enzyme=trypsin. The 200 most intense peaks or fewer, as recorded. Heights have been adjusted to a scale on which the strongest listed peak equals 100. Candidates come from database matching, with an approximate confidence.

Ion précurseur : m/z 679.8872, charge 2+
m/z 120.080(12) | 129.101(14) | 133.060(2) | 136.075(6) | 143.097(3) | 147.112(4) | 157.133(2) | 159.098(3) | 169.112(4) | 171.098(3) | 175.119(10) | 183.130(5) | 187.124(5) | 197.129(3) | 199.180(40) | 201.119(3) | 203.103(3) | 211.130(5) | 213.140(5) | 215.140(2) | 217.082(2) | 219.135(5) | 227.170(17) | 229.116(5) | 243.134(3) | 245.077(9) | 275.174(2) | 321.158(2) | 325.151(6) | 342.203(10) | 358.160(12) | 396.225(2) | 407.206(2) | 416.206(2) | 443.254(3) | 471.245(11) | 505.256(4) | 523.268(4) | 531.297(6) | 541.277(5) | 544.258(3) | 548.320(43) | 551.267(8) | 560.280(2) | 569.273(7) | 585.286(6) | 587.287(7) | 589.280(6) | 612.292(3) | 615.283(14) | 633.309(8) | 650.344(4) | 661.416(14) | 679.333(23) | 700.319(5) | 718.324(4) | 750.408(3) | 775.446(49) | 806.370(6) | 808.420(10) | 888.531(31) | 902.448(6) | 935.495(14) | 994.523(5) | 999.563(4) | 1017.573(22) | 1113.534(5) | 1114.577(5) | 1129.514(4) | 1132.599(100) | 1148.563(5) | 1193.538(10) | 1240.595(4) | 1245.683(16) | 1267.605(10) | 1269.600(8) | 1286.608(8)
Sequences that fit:
1. ILDELNLPLYR (very high)
Mods: none
Calculated mass: 1357.7606 Da
Backbone bonds with an ion: 7 of 10
Measured neutral mass: 1357.760 Da
Matched peaks:
136.075	immonium Y
175.119	y1
199.180	a2
215.140	internal EL-CO
217.082	internal DE-CO
229.116	internal LD
243.134	internal EL
245.077	internal DE
321.158	y2-NH3
342.203	b3
358.160	internal LDE
471.245	b4
531.297	y4-NH3
548.320	y4
775.446	y6
888.531	y7
999.563	y8-H2O
1017.573	y8
1132.599	y9
1245.683	y10